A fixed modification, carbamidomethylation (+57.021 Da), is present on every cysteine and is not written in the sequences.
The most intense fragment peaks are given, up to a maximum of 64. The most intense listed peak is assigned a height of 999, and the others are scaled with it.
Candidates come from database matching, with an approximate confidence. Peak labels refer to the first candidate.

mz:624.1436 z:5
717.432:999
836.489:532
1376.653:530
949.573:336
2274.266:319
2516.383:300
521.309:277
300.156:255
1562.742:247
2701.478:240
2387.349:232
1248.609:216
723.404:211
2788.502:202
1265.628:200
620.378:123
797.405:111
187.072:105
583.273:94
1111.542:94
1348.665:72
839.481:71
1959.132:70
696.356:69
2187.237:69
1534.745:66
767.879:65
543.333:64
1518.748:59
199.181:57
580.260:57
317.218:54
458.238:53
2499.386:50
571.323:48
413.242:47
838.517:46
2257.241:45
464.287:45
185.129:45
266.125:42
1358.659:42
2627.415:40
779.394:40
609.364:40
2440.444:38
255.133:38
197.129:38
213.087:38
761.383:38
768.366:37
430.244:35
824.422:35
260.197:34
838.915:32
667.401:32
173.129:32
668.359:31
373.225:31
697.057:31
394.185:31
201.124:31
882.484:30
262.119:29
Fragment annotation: 667.40 [y12^2], 1959.13 [y17], 2187.24 [y19 +VE], 2274.27 [y20 +S], 2387.35 [y21 +L], 2516.38 [y22 +E], 839.48 [y22^3], 2701.48 [y24 +GQ], 2788.50 [y25 +S], 2257.24 [y20-NH3], 2499.39 [y22-NH3], 2627.42 [y23-NH3]
Shortlist:
  AVASSGQELSVEERNLLSVAYKNVIGARR (probable)
Mods: none
Cleavages seen: 8 of 28
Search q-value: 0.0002
Order not shown by the fragments: A1-S4, G6-Q7, V11-E12, E13-L17, S18-R29
Probable co-eluting peptide: DALILNTTFLK (2+), giving 187.07 [b2], 260.20 [y2], 300.16 [b3], 413.24 [b4], 609.36 [y5], 723.40 [y6], 836.49 [y7], 949.57 [y8]

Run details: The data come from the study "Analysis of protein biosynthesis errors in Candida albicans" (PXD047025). In terms of species, the sample is from Candida albicans. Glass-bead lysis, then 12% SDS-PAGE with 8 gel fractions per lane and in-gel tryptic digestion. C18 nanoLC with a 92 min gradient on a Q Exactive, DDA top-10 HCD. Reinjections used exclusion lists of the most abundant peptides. The sample: strain: T0; genotype: wild type; material: cells; medium: YPD; time: exponential phase (OD 1.0-1.5). Protease used: trypsin. The data come from Q Exactive.